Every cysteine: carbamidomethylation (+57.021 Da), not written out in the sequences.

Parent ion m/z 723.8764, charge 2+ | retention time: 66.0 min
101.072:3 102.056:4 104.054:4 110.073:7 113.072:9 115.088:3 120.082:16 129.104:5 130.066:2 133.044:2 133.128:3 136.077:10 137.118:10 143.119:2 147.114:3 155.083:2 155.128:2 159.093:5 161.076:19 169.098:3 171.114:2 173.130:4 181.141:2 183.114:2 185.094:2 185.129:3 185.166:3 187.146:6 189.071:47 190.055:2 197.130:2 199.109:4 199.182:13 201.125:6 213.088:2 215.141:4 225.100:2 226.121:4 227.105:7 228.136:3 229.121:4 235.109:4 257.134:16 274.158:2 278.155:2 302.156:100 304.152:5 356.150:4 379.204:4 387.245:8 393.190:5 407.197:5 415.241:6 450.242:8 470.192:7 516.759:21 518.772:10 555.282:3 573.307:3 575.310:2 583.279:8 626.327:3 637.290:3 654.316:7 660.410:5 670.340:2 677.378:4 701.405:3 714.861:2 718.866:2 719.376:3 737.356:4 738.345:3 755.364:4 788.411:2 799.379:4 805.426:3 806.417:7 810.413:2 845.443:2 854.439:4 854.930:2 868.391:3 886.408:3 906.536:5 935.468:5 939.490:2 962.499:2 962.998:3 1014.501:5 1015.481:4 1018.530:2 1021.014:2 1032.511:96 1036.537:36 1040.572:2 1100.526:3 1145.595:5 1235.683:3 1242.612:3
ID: GMLIPEENIATMK (very high)
Mods: none; Calculated mass: 1445.7258 Da; Matched intensity: 57%; Bonds covered: 10 of 12; Source protein: BTB/POZ domain-containing protein 9 (BTBD9, Q96Q07); Protein positions: 269-281
Peak annotations: E immonium (102.056); M immonium (104.054); y1-H2O (129.104); y1 (147.114); a2 (161.076); int(IA) (185.129); b2 (189.071); int(PE-CO) (199.109); int(PE) (227.105); int(NI) (228.136); a3 (274.158); y2 (278.155); b3 (302.156); int(PEE) (356.150); y3 (379.204); a4 (387.245); b4 (415.241); y4 (450.242); int(PEEN) (470.192); y9++ (516.759); y10++ (573.307); int(PEENI) (583.279); int(PEENIA) (654.316); y6 (677.378); y7-H2O (788.411); y7 (806.417); y8 (935.468); y9-H2O (1014.501); y9-NH3 (1015.481); y9 (1032.511); y10 (1145.595)

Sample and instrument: The sample analysed here came from Homo sapiens. Protein digestion was performed with trypsin. Fragmented using HCD.